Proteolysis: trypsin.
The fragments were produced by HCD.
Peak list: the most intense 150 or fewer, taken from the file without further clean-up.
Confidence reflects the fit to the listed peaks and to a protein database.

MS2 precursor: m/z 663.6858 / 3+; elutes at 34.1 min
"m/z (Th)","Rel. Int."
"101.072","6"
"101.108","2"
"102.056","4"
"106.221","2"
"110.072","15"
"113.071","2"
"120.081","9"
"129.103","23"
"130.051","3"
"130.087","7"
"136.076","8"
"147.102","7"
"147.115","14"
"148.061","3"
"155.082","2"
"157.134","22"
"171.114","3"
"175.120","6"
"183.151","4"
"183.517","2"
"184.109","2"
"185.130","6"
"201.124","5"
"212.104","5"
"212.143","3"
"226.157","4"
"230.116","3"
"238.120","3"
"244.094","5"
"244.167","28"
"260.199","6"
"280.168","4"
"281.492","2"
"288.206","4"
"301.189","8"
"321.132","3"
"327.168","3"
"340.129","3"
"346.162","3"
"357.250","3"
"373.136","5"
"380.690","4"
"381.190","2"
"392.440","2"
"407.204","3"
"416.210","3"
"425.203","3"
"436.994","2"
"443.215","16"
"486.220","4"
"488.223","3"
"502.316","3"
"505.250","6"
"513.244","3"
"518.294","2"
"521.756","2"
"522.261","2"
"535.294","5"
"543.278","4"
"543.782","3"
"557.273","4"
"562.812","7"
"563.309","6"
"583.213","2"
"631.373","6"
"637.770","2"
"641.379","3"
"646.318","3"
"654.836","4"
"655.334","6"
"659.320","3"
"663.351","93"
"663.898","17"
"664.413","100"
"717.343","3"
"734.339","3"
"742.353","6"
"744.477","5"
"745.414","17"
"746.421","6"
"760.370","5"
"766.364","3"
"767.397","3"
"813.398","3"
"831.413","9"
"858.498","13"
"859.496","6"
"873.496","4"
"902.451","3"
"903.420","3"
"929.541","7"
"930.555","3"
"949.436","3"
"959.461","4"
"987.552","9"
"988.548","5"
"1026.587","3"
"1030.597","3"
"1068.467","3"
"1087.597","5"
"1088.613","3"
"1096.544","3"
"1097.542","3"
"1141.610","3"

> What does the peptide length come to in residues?
19 residues long.

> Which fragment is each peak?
{"147.115": "y1", "260.199": "y2", "631.373": "y5", "745.414": "y6", "858.498": "y7", "929.541": "y8", "1030.597": "y9", "1087.597": "y10", "505.250": "b4", "659.320": "b6", "760.370": "b7", "380.690": "b7 2+", "831.413": "b8", "416.210": "b8 2+", "902.451": "b9", "959.461": "b10", "129.103": "y1-H2O", "130.087": "y1-NH3", "535.294": "y10-H2O 2+", "1141.610": "y11-NH3", "212.143": "b2-H2O", "488.223": "b4-NH3", "742.353": "b7-H2O", "813.398": "b8-H2O", "407.204": "b8-H2O 2+", "443.215": "b9-NH3 2+", "521.756": "b11-H2O 2+", "557.273": "b12-H2O 2+", "101.108": "a1", "212.104": "GTA-H2O internal", "230.116": "GTA internal", "327.168": "PGTA internal", "373.136": "NEE internal", "486.220": "INEE internal", "101.072": "immonium Q", "102.056": "immonium E", "381.190": "b7 2+ isotope", "522.261": "b11-H2O 2+ isotope", "746.421": "y6 isotope", "859.496": "y7 isotope"}

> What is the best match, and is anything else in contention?
KTM[Oxidation]QPGTAAGTAINEEILK
Reliability: almost certain

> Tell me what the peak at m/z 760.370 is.
Assignment for m/z 760.370: b7, i.e. the first 7 residues (KTMQPGT), charge 1+.

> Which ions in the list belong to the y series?
y1, y2, y5, y6, y7, y8, y9 and y10.

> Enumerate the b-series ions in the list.
b4, b6, b7, b8, b9 and b10.